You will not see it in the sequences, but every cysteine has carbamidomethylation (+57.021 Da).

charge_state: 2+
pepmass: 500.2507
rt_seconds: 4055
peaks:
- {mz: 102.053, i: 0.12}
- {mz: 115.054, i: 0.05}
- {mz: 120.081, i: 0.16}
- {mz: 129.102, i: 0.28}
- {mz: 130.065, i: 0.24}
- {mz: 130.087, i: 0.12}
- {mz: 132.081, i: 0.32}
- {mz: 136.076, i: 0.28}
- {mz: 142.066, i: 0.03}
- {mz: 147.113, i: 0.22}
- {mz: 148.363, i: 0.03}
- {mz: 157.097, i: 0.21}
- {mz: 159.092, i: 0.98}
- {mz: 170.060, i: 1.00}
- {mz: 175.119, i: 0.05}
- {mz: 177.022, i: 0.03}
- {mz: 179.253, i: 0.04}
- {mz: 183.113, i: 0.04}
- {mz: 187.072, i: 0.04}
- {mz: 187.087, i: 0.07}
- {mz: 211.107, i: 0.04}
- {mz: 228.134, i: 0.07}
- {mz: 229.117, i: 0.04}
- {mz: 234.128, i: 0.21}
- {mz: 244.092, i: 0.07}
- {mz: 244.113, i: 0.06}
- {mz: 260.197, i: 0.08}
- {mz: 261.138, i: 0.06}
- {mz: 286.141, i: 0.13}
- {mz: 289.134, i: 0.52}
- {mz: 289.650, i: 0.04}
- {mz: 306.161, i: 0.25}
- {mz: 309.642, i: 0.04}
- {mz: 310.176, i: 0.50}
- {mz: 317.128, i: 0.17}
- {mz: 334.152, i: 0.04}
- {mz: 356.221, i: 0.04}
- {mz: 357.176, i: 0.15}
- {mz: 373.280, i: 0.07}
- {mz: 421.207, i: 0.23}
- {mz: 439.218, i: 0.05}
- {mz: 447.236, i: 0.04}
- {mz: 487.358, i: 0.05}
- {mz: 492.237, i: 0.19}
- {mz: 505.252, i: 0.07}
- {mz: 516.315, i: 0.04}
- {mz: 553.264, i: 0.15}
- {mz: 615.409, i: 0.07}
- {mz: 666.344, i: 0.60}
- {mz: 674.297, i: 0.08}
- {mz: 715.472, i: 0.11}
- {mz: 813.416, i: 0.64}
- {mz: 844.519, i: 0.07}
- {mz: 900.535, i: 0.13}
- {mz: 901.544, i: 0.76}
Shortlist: {"WFLNEYK": "99%"}
PTMs: none | Formula: C50H66N10O12 | Explained intensity: 49% | Bonds covered: 6 of 6 | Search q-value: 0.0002 | Protein match: Male fertility factor kl5 (kl-5, Q5LJN5) | Residues: 2472-2478 | Organism: Drosophila melanogaster | Neutral mass: 998.487 Da | Residues the ladder does not order: none
Ions assigned:
102.053  imm. E
120.081  imm. F
129.102  y1-H2O
130.087  y1-NH3
136.076  imm. Y
147.113  y1
159.092  imm. W
228.134  internal LN
244.092  internal NE
306.161  a2
310.176  y2
334.152  b2
357.176  internal LNE
421.207  y3-H2O
439.218  y3
447.236  b3
553.264  y4
666.344  y5
813.416  y6

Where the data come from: Sample: Drosophila melanogaster. Cleaved with trypsin. The spectra were recorded on Q Exactive.